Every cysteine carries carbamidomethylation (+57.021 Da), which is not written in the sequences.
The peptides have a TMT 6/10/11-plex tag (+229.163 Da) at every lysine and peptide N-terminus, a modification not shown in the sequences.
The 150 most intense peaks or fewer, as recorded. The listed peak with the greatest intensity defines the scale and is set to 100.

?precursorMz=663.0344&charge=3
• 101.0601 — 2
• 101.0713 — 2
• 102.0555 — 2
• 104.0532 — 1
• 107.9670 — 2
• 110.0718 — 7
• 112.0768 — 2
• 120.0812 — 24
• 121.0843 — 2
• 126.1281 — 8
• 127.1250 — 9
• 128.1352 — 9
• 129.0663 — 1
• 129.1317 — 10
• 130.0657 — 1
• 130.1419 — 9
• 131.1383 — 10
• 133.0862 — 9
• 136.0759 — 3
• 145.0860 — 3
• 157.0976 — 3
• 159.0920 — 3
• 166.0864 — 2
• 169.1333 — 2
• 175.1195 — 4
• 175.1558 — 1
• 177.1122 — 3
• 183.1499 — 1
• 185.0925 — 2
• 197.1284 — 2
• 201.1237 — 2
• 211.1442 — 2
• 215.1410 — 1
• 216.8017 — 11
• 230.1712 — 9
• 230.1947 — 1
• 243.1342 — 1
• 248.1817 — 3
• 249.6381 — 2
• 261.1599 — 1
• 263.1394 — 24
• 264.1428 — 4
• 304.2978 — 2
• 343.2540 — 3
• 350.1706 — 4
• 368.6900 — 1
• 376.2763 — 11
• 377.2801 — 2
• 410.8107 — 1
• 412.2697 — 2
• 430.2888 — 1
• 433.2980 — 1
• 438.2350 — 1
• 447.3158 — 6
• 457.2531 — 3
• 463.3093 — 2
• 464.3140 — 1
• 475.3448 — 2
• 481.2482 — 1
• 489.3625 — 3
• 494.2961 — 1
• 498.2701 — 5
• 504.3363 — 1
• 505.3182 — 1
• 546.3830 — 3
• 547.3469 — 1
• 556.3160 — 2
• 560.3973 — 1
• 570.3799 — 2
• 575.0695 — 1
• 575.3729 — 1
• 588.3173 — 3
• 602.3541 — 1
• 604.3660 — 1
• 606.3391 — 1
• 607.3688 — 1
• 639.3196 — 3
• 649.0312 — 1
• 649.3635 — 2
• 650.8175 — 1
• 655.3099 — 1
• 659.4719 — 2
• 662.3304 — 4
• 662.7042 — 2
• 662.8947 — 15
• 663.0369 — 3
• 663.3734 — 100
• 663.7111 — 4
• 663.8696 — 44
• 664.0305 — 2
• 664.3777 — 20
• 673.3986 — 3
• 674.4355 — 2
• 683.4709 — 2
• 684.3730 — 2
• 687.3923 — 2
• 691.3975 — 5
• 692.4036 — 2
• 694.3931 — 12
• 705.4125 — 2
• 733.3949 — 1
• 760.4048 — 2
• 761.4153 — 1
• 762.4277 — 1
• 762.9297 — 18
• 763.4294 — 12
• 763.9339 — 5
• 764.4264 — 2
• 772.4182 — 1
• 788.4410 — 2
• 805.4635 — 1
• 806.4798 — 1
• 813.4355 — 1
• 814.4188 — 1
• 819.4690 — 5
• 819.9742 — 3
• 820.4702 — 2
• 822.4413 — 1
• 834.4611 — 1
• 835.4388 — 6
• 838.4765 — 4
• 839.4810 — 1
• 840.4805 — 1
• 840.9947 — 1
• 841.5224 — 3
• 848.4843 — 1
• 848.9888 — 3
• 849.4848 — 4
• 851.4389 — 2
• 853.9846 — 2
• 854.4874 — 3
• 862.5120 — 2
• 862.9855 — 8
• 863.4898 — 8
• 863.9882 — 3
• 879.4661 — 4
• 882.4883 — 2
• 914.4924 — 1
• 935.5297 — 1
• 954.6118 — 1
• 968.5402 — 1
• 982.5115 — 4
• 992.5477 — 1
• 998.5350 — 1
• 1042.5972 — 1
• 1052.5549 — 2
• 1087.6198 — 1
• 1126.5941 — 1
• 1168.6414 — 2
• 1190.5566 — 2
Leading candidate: LGFGSFVDKDISPF
Confidence: 0.90
Other possibilities: -
Chemical formula: C89[13C]8H145N17[15N]2O25; Error: -2.7 ppm; Matched intensity: 33%; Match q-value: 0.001; Peptide ends: one end was not made by the enzyme
Fragment matches: 120.0812 imm F, 121.0843 imm F isotope, 126.1281 tag reporter, 127.1250 tag reporter, 128.1352 tag reporter, 129.1317 tag reporter, 130.1419 tag reporter, 131.1383 tag reporter, 166.0864 y1, 230.1712 tag ion, 263.1394 y2, 264.1428 y2 isotope, 343.2540 b1, 350.1706 y3, 547.3469 b3, 588.3173 internal DKD, 604.3660 b4, 663.0369 precursor^3, 687.3923 internal VDKD, 691.3975 b5, 692.4036 b5 isotope, 705.4125 b9^2, 762.9297 b10^2, 763.4294 b10^2 isotope, 763.9339 b10^2 2nd isotope, 814.4188 y13-NH3^2, 819.4690 b11^2, 819.9742 b11^2 isotope, 820.4702 b11^2 2nd isotope, 853.9846 b12-H2O^2, 854.4874 b12-H2O^2 isotope, 862.9855 b12^2, 863.4898 b12^2 isotope, 863.9882 b12^2 2nd isotope, 1052.5549 b8

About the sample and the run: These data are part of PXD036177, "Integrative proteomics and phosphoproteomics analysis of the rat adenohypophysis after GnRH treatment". Species: Rattus norvegicus. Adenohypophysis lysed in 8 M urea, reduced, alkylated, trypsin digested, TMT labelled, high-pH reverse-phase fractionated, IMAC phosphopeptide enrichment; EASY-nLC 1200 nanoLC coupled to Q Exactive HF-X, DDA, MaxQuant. Experimental condition: material: adenohypophysis; multiplexed conditions: negative control and GnRH (gonadorelin) treated. Protease: trypsin. The spectra were recorded with HCD fragmentation.